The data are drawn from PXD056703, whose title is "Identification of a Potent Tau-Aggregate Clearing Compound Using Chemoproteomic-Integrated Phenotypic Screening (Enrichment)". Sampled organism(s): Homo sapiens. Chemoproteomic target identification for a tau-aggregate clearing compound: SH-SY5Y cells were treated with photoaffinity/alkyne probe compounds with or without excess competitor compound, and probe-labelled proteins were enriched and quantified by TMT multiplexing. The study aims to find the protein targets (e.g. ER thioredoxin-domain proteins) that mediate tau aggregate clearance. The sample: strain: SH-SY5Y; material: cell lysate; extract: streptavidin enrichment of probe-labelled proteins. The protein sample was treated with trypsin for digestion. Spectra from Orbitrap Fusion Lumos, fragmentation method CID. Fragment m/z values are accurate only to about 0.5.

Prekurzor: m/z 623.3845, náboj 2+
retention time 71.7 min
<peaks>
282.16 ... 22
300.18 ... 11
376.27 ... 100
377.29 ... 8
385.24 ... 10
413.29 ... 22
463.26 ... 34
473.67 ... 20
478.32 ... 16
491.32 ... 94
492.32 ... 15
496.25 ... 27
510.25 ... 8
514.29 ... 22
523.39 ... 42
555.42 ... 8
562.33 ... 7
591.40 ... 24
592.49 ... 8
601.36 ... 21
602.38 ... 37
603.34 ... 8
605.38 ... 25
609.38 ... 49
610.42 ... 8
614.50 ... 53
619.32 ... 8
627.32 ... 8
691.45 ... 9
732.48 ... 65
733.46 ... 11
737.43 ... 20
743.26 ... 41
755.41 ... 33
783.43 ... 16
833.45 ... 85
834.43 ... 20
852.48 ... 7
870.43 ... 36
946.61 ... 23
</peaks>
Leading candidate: VTVLTLQDK(+229.16) [0.99]
PTMs: a TMT 6/10/11-plex tag on K9
Elemental formula: C53[13C]4H101N12[15N]O17
Monoisotopic mass: 1244.7543 Da
Mass error: +0.1 ppm
Explained intensity: 79%
Backbone bonds with an ion: 7 of 8
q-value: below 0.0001
Protein: SUMO-activating enzyme subunit 2 (UBA2, Q9UBT2)
Protein positions: 459-467
Protein's organism: Homo sapiens
Ions assigned: b3-H2O 282.16; b3 300.18; y1 376.27; y1 iso1 377.29; a4 385.24; b4 413.29; y2 491.32; y2 iso1 492.32; b5-H2O 496.25; b5 514.29; y7 2+ 523.39; y3-H2O 601.36; y3-NH3 602.38; y3-NH3 iso1 603.34; b6-H2O 609.38; parent-H2O 2+ 614.50; y3 619.32; b6 627.32; y4 732.48; y4 iso1 733.46; b7-H2O 737.43; b7 755.41; y5 833.45; y5 iso1 834.43; b8-H2O 852.48; b8 870.43; y6 946.61